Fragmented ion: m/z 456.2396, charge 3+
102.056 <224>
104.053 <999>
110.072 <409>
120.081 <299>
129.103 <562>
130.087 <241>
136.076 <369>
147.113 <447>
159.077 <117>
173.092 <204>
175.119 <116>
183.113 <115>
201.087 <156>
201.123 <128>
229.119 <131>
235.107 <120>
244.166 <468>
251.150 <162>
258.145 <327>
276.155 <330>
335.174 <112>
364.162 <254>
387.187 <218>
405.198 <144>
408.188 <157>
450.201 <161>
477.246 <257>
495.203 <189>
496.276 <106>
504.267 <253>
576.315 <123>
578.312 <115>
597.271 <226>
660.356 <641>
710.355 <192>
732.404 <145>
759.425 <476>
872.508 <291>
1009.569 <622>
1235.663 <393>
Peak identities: 102.056 [imm E], 104.053 [imm M], 110.072 [imm H], 129.103 [y1-H2O+], 130.087 [y1-NH3+], 147.113 [y1+], 201.123 [int(VE-CO)], 229.119 [int(VE)], 251.150 [int(HL)], 258.145 [y2-H2O+], 276.155 [y2+], 364.162 [int(PEH)], 387.187 [y3-H2O+], 405.198 [y3+], 477.246 [int(PEHL)], 495.203 [b4+], 504.267 [y4+], 576.315 [int(PEHLV)], 660.356 [y6+], 759.425 [y7+], 872.508 [y8+], 1009.569 [y9+], 1235.663 [y11+]
Shortlist:
1. MPEHLVGVVEEK: high, 99%
Modifications: none
Chemical formula: C60H99N15O19S
Monoisotopic mass: 1365.6962 Da
Bond coverage: 9 of 11
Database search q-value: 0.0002
Source protein: CAAX prenyl protease (Tb09.211.0680, Q38E89)
Protein positions: 40-51
Organism: Trypanosoma brucei

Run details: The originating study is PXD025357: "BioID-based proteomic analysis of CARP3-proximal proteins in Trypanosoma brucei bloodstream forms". The origin of the sample is Trypanosoma brucei. Conditions of this sample: material: cells; time: bloodstream form. Enzyme: trypsin. MS instrument: Q Exactive. Fragment peaks have been charge-reduced to 1+ wherever their charge could be determined.